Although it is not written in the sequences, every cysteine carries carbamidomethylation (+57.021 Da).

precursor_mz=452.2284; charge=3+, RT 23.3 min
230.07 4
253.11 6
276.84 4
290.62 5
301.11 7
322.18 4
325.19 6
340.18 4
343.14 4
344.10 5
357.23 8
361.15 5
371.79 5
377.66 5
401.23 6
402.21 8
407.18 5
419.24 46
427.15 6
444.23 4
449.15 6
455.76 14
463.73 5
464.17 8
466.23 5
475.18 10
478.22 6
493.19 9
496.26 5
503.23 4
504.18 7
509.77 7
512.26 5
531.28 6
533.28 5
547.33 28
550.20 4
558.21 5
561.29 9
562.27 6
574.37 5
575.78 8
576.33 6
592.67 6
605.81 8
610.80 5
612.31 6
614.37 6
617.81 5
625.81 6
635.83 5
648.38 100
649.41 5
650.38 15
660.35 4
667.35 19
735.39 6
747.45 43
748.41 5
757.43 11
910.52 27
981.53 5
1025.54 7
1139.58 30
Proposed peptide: SGANDYVTKPFR
Conf.: 0.99
Could also be: none
Modified residues: none
Calculated monoisotopic mass: 1353.6677 Da
Mass error: -3.2 ppm
Backbone bonds with an ion: 9 of 11
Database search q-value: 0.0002
Residues whose order the peaks leave open: S1-G2, F11-R12
Assigned peaks: {"301.11": "internal AND", "322.18": "y2", "402.21": "y3-17", "419.24": "y3", "427.15": "b5-18", "455.76": "y7^2", "547.33": "y4", "561.29": "y9-18^2", "605.81": "y10^2", "625.81": "y11-17^2", "648.38": "y5", "747.45": "y6", "910.52": "y7", "1025.54": "y8", "1139.58": "y9"}

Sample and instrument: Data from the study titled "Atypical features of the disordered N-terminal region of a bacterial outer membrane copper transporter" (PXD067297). Organism of origin: Caulobacter vibrioides NA1000. Experimental condition: strain: NA1000; medium: PYE. Peptides were generated by digestion with trypsin. Data were collected on timsTOF Pro.